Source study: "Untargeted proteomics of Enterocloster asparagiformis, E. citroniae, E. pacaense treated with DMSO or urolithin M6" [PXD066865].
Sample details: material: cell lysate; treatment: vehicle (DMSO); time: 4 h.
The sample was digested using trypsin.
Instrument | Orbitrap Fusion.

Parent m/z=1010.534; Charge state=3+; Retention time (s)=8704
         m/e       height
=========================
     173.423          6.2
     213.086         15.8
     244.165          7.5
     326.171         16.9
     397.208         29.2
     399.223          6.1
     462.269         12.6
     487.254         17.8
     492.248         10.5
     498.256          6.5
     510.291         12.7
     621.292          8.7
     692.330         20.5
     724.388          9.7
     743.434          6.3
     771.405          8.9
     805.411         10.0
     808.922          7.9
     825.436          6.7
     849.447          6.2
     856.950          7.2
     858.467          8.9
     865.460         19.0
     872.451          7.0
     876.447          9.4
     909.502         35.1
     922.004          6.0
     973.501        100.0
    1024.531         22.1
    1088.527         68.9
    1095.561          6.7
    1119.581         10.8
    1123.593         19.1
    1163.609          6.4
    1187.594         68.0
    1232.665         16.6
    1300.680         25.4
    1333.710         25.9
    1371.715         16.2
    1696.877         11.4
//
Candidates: {"GIKYPLADFNITPDIAIVDPALAETM[+15.9949]PK": 0.99}
PTMs: oxidation on M26
Elemental formula: C139H221N31O42S
Bonds covered: 16 of 27
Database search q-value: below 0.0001
Order not fixed by the main ion series: G1-Y4, P5-D8, F9-N10, P13-I15, T25-M26, P27-K28
Assigned peaks:
213.086	int PD
244.165	y2
326.171	int PDI
397.208	int PLAD
399.223	int AIVD
462.269	b4
487.254	y9 2+
492.248	y4
510.291	int PDIAI
621.292	y5
692.330	y6
805.411	y7
856.950	b16-NH3 2+
858.467	b8
865.460	b16 2+
876.447	y8
909.502	y9-CH4SO
922.004	b17 2+
973.501	y9
1024.531	y10-CH4SO
1088.527	y10
1119.581	b10
1123.593	y11-CH4SO
1187.594	y11
1232.665	b11
1300.680	y12
1333.710	b12
1371.715	y13
1696.877	y16